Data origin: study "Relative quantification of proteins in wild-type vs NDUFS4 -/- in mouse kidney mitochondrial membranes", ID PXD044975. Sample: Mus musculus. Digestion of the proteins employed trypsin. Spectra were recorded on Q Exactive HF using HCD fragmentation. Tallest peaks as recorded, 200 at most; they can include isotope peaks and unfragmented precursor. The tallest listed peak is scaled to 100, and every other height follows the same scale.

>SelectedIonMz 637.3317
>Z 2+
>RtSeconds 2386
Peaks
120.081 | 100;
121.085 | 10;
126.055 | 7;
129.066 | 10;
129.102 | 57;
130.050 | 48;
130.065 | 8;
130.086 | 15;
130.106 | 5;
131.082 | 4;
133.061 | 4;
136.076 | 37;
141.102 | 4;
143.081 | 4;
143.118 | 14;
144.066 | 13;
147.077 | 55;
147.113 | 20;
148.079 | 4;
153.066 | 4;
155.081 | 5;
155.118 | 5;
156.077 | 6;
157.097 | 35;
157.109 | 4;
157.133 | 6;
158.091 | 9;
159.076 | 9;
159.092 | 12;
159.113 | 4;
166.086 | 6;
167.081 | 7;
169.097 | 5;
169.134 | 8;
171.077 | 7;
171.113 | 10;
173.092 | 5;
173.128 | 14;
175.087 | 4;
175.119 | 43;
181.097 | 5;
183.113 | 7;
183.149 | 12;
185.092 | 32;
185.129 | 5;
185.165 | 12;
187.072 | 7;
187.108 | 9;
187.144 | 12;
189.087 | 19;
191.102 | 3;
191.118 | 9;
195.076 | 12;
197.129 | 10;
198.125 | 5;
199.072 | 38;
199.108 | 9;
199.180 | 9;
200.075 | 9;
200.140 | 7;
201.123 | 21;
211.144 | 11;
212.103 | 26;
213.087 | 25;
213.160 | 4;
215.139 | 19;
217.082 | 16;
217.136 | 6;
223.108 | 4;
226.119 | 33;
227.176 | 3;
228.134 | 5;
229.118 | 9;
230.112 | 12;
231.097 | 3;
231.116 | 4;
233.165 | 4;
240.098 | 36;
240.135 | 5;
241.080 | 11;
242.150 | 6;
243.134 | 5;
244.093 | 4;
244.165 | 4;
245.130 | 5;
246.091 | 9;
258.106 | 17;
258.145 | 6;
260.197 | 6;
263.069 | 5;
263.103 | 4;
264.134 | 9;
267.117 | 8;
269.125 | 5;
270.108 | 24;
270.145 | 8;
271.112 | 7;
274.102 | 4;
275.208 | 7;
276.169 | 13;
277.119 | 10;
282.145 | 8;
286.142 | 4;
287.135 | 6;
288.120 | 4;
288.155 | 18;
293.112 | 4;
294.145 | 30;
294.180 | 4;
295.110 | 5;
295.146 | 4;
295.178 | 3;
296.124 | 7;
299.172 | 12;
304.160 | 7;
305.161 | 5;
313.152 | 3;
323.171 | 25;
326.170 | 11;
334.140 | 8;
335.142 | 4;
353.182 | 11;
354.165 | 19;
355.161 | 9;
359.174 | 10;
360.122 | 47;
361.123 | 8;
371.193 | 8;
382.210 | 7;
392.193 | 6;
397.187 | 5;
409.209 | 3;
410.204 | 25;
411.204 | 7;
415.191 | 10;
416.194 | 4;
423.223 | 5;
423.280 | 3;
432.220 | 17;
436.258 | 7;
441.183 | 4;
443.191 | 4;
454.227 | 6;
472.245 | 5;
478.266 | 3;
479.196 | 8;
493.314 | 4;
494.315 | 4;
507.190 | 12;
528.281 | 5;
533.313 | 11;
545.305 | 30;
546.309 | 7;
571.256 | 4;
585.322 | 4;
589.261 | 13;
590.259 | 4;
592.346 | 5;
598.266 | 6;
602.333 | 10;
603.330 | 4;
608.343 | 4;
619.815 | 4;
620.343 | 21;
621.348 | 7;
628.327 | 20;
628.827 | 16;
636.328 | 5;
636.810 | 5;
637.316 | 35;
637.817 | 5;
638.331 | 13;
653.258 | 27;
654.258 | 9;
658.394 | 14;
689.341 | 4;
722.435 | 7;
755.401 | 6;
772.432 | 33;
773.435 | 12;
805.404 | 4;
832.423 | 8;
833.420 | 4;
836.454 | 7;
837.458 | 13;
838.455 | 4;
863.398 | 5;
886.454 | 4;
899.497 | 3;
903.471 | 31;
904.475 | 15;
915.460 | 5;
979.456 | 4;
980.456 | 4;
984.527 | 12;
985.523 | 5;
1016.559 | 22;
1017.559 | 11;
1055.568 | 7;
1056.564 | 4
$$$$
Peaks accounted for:
ion	m/z
y1	175.119
b2-H2O	240.098
y6	772.432
y7	903.471
y4	545.305
y8	1016.559
precursor-H2O(2+)	628.327
b3-NH3	354.165
b2	258.106
y3	432.220
precursor-H2O(2+)+i	628.827
y7+i	904.475
y5	658.394
a2	230.112
y6+i	773.435
b2-NH3	241.080
y8+i	1017.559
b3-H2O	353.182
int. IMN	359.174
y3-NH3	415.191
y1-NH3	158.091
b3	371.193
y2	304.160
y4+i	546.309
b5-H2O	598.266
y6-NH3	755.401
y2-NH3	287.135
y4-NH3	528.281
y7-NH3	886.454
a2+i	231.116
y3-NH3+i	416.194
y1-H2O	157.109
Best hit: QEIMNIIQER
Probability correct: 99%
Calculated monoisotopic mass: 1272.6496 Da | Explained intensity: 21% | Bonds covered: 8 of 9 | Protein: NADH dehydrogenase [ubiquinone] 1 beta subcomplex subunit 10 (Ndufb10, Q9DCS9) | Protein's organism: Mus musculus | Cleavage: one end was not made by the enzyme